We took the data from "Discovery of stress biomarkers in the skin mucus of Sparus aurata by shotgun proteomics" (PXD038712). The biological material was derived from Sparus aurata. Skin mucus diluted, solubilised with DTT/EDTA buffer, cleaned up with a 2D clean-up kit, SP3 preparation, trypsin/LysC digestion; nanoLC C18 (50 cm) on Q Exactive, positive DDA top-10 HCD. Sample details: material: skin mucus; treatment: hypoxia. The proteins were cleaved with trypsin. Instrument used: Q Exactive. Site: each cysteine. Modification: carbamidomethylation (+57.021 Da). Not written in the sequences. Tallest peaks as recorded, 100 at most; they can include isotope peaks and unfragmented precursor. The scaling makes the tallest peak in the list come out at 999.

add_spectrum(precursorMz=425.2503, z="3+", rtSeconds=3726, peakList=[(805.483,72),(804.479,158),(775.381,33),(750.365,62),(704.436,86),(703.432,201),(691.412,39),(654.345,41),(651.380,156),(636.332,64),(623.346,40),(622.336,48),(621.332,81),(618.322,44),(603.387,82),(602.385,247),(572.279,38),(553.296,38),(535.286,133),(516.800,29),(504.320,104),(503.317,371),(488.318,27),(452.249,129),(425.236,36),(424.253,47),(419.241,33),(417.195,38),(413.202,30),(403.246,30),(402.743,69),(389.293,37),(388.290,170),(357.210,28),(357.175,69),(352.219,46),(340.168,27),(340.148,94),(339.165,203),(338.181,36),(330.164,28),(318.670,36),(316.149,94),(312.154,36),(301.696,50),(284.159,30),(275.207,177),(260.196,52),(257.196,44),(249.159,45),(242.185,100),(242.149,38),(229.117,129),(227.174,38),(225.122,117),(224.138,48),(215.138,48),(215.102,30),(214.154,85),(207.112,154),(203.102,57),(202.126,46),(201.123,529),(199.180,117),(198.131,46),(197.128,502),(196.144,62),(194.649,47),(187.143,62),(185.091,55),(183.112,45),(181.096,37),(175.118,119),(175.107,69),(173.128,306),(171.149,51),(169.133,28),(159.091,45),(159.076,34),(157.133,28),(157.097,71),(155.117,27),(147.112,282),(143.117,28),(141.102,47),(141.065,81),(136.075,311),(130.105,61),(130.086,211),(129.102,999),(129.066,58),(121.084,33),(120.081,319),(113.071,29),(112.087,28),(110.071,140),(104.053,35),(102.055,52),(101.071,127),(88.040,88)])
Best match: QLDLTTVDLKK
How sure: 0.99
PTMs: none | Molecular formula: C56H100N14O19 | Theoretical neutral mass: 1272.7289 Da | Share of listed intensity explained: 49% | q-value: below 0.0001 | Order not fixed by the main ion series: Q1-L2
Fragment matches:
88.040  immonium D
101.071  a1
129.102  y1-H2O
130.086  y1-NH3
130.105  y1-H2O+i
147.112  y1
194.649  y3²⁺
214.154  a2
224.138  b2-H2O
225.122  b2-NH3
242.149  b2
257.196  y2-H2O
275.207  y2
301.696  y5²⁺
312.154  int. DLT-H2O
316.149  int. TVD
330.164  int. DLT
339.165  b3-H2O
340.148  b3-NH3
340.168  b3-H2O+i
352.219  y6²⁺
357.175  b3
357.210  int. DLK
388.290  y3
389.293  y3+i
402.743  y7²⁺
403.246  y7²⁺+i
417.195  int. TTVD
419.241  precursor-H2O³⁺
452.249  b4-H2O
503.317  y4
504.320  y4+i
516.800  y9²⁺
553.296  b5-H2O
602.385  y5
603.387  y5+i
654.345  b6-H2O
703.432  y6
704.436  y6+i
804.479  y7
805.483  y7+i